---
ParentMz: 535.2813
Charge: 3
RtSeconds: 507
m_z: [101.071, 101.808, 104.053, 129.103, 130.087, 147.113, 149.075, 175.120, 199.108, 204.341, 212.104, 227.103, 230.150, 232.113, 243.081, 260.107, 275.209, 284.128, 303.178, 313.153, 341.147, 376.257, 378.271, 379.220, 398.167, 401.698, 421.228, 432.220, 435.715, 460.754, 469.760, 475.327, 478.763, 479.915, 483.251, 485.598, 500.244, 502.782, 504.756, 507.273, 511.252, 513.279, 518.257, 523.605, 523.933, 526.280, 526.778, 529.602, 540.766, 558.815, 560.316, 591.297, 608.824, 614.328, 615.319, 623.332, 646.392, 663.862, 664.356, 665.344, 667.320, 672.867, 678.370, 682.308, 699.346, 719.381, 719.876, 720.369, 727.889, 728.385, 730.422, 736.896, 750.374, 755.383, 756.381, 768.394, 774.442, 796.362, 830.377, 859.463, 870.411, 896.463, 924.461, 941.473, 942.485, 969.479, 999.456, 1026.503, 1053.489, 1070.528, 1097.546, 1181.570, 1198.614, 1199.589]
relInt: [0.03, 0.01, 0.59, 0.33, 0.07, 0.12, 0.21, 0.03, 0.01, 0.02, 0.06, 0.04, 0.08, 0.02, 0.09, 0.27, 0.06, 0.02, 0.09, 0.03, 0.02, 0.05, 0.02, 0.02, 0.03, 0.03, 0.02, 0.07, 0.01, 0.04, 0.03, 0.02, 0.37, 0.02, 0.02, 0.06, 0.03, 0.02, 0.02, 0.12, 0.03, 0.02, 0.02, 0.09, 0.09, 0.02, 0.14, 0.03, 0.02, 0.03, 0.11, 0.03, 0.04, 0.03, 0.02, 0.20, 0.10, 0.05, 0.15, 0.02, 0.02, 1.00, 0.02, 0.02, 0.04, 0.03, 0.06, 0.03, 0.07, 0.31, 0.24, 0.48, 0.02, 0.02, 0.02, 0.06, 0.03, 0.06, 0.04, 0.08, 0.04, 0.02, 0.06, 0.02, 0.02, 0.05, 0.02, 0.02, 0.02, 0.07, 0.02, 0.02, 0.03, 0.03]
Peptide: MQVERDAQGNVTKK, 99%
Calculated monoisotopic mass: 1602.8148 Da; Cleavages seen: 9 of 13; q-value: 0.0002; Observed mass: 1602.822 Da; Stretches of unproven order: R5-Q8, G9-N10
Fragment ions:
immonium Q: 101.071
immonium M: 104.053
y1-H2O: 129.103
y1-NH3: 130.087
y1: 147.113
int(TK): 230.150
a2: 232.113
b2-NH3: 243.081
b2: 260.107
y2: 275.209
y3: 376.257
y7-NH3++: 379.220
y4: 475.327
int(VERD): 500.244
int(QVER): 513.279
prec-NH3+++: 529.602
y10++: 558.815
y11-H2O++: 614.328
y11++: 623.332
y6: 646.392
y12-H2O++: 663.862
y12-NH3++: 664.356
y12++: 672.867
y13-H2O++: 727.889
y13-NH3++: 728.385
y13++: 736.896

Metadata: The sample was prepared from Desulfofundulus sp. TPOSR. The sample: strain: TPOSR (DSM 110707); genome: GCF_011393055.1; material: cells; treatment: lactate (20 mM) as electron donor; time: mid-exponential phase. The proteins were cleaved with trypsin. Instrument = Orbitrap Exploris 480; fragmentation = HCD.